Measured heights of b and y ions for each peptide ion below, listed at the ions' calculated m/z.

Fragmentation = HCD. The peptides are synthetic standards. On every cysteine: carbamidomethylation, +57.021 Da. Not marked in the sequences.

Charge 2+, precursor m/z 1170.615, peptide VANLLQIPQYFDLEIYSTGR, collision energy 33
- 171.113 <7> [b2]
- 175.119 <4> [y1]
- 232.140 <2> [y2]
- 285.156 <25> [b3]
- 333.188 <2> [y3]
- 398.240 <16> [b4]
- 420.220 <6> [y4]
- 511.324 <9> [b5]
- 583.283 <4> [y5]
- 639.382 <7> [b6]
- 696.367 <8> [y6]
- 752.466 <4> [b7]
- 825.410 <2> [y7]
- 938.494 <22> [y8]
- 1053.521 <5> [y9]
- 1200.589 <5> [y10]
- 1363.653 <4> [y11]
- 1491.711 <3> [y12]
- 1588.764 <100> [y13]
- 1701.848 <11> [y14]
- 1829.907 <5> [y15]

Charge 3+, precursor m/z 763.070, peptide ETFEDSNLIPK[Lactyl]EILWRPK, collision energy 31
- 147.113 <3> [y1]
- 231.098 <9> [b2]
- 244.166 <13> [y2]
- 293.677 <2> [y4²⁺]
- 350.219 <1> [y5²⁺]
- 400.267 <16> [y3]
- 471.282 <2> [y7²⁺]
- 507.209 <2> [b4]
- 586.346 <10> [y4]
- 619.866 <39> [y9²⁺]
- 676.408 <14> [y10²⁺]
- 699.430 <2> [y5]
- 709.268 <1> [b6]
- 732.951 <6> [y11²⁺]
- 738.349 <1> [b12²⁺]
- 812.514 <8> [y6]
- 833.488 <5> [y13²⁺]
- 891.001 <4> [y14²⁺]
- 936.395 <2> [b8]
- 941.557 <19> [y7]
- 955.523 <5> [y15²⁺]
- 1029.057 <7> [y16²⁺]
- 1049.479 <8> [b9]
- 1141.673 <6> [y8]
- 1238.726 <100> [y9]
- 1351.810 <9> [y10]

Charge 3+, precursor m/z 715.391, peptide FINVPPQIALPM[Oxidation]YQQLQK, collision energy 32
- 147.113 <64> [y1]
- 261.160 <100> [b2]
- 275.171 <20> [y2]
- 375.203 <84> [b3]
- 388.255 <3> [y3]
- 474.271 <38> [b4]
- 526.266 <57> [y8²⁺]
- 582.808 <17> [y9²⁺]
- 618.326 <23> [y10²⁺]
- 644.373 <46> [y5]
- 668.377 <6> [b6]
- 796.435 <82> [b7]
- 807.436 <4> [y6]
- 835.950 <51> [y14²⁺]
- 954.471 <14> [y7]
- 980.556 <21> [b9]
- 1051.524 <54> [y8]
- 1164.608 <1> [y9]
- 1348.729 <2> [y11]
- 1573.841 <4> [y13]

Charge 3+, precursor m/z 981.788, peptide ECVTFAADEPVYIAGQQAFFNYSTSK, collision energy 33
- 147.113 <18> [y1]
- 234.145 <26> [y2]
- 290.081 <48> [b2]
- 335.193 <36> [y3]
- 389.149 <25> [b3]
- 422.225 <57> [y4]
- 490.197 <14> [b4]
- 585.288 <37> [y5]
- 637.265 <11> [b5]
- 699.331 <67> [y6]
- 708.302 <26> [b6]
- 779.339 <18> [b7]
- 846.399 <92> [y7]
- 894.366 <20> [b8]
- 993.468 <96> [y8]
- 1023.409 <65> [b9]
- 1064.505 <100> [y9]
- 1192.563 <50> [y10]
- 1219.530 <28> [b11]
- 1320.622 <17> [y11]
- 1377.643 <90> [y12]
- 1382.593 <11> [b12]
- 1448.680 <65> [y13]
- 1561.765 <22> [y14]
- 1724.828 <9> [y15]

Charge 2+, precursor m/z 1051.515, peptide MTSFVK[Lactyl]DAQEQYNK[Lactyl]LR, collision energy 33
- 175.119 <46> [y1]
- 233.095 <11> [b2]
- 288.203 <34> [y2]
- 320.127 <16> [b3]
- 467.196 <12> [b4]
- 488.319 <10> [y3]
- 602.362 <19> [y4]
- 765.425 <31> [y5]
- 893.484 <37> [y6]
- 1022.527 <38> [y7]
- 1150.585 <44> [y8]
- 1221.622 <77> [y9]
- 1336.649 <100> [y10]
- 1536.765 <85> [y11]
- 1635.834 <19> [y12]

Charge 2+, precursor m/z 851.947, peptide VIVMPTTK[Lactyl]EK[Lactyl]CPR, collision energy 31
- 175.119 <5> [y1]
- 213.160 <100> [b2]
- 272.172 <13> [y2]
- 312.228 <78> [b3]
- 443.269 <4> [b4]
- 540.321 <1> [b5]
- 632.318 <1> [y4]
- 764.891 <1> [b12²⁺]
- 942.533 <1> [b8]
- 1071.575 <1> [b9]
- 1163.573 <1> [y8]

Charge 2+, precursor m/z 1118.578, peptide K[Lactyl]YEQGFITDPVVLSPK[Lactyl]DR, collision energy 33
- 175.119 <17> [y1]
- 290.146 <3> [y2]
- 364.187 <18> [b2]
- 493.229 <19> [b3]
- 587.315 <23> [y4]
- 621.288 <10> [b4]
- 674.347 <29> [y5]
- 678.309 <5> [b5]
- 787.431 <21> [y6]
- 825.378 <4> [b6]
- 886.499 <14> [y7]
- 938.462 <3> [b7]
- 985.568 <2> [y8]
- 1082.620 <100> [y9]
- 1197.647 <15> [y10]
- 1298.695 <32> [y11]
- 1411.779 <21> [y12]
- 1558.848 <6> [y13]
- 1615.869 <16> [y14]
- 1743.928 <3> [y15]
- 1872.970 <3> [y16]

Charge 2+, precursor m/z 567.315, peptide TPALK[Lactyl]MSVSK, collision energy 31
- 147.113 <72> [y1]
- 199.108 <39> [b2]
- 234.145 <41> [y2]
- 270.145 <29> [b3]
- 292.176 <1> [b5²⁺]
- 333.213 <5> [y3]
- 376.205 <1> [y6²⁺]
- 383.229 <7> [b4]
- 401.212 <3> [b7²⁺]
- 420.245 <20> [y4]
- 432.747 <3> [y7²⁺]
- 468.265 <5> [y8²⁺]
- 516.792 <100> [y9²⁺]
- 551.286 <33> [y5]
- 583.345 <5> [b5]
- 714.385 <2> [b6]
- 751.402 <54> [y6]
- 801.417 <4> [b7]
- 864.486 <24> [y7]
- 935.523 <44> [y8]
- 1032.576 <6> [y9]

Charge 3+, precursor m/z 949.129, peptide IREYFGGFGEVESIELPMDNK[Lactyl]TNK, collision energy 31
- 261.156 <4> [y2]
- 270.192 <8> [b2]
- 362.203 <8> [y3]
- 396.198 <2> [y6²⁺]
- 510.245 <16> [y8²⁺]
- 514.253 <10> [b9²⁺]
- 562.320 <39> [y4]
- 566.787 <11> [y9²⁺]
- 676.362 <28> [y5]
- 692.830 <10> [b12²⁺]
- 736.346 <14> [b13²⁺]
- 766.388 <2> [b6]
- 791.389 <24> [y6]
- 922.430 <14> [y7]
- 970.478 <21> [b8]
- 1019.483 <100> [y8]
- 1027.500 <8> [b9]
- 1132.567 <49> [y9]
- 1156.542 <21> [b10]
- 1255.611 <14> [b11]
- 1261.609 <19> [y10]
- 1374.693 <5> [y11]
- 1384.653 <2> [b12]
- 1461.725 <5> [y12]
- 1713.812 <19> [b15]